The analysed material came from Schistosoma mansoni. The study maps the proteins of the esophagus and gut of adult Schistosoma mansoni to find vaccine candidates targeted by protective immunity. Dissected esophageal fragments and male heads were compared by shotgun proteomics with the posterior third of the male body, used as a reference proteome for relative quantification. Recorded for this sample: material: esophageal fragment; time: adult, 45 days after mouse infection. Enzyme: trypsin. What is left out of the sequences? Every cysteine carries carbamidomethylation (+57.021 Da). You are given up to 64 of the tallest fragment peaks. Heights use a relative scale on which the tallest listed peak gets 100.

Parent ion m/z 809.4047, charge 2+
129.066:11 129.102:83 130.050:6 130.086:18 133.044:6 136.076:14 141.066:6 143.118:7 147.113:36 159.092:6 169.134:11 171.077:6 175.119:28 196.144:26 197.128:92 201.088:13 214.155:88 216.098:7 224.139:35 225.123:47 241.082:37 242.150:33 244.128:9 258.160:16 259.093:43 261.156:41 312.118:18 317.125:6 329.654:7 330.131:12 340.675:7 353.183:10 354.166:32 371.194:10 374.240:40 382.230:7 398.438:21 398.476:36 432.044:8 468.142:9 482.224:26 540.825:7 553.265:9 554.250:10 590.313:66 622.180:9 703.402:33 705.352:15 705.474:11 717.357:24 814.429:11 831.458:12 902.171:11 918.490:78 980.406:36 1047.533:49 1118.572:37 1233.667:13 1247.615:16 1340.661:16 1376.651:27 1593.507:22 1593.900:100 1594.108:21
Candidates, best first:
- QLEEAESQLSQ[Deamidated]LNK | 0.98
Precursor mass error: +3.4 ppm; Intensity explained: 61%; Bond coverage: 11 of 13; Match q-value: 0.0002; Measured neutral mass: 1616.795 Da
Interpreted peaks:
  129.102 y(1)-H2O
  130.086 y(1)-NH3
  147.113 y(1)
  201.088 int(EA)
  214.155 a(2)
  216.098 int(SQ)
  224.139 b(2)-H2O
  225.123 b(2)-NH3
  241.082 int(EE-H2O)
  242.150 b(2)
  244.128 y(2)-NH3
  259.093 int(EE)
  261.156 y(2)
  312.118 int(EEA-H2O)
  330.131 int(EEA)
  353.183 b(3)-H2O
  354.166 b(3)-NH3
  371.194 b(3)
  374.240 y(3)
  482.224 b(4)-H2O
  553.265 b(5)-H2O
  554.250 b(5)-NH3
  590.313 y(5)
  703.402 y(6)
  814.429 y(7)-NH3
  831.458 y(7)
  918.490 y(8)
  1047.533 y(9)
  1118.572 y(10)
  1247.615 y(11)
  1376.651 y(12)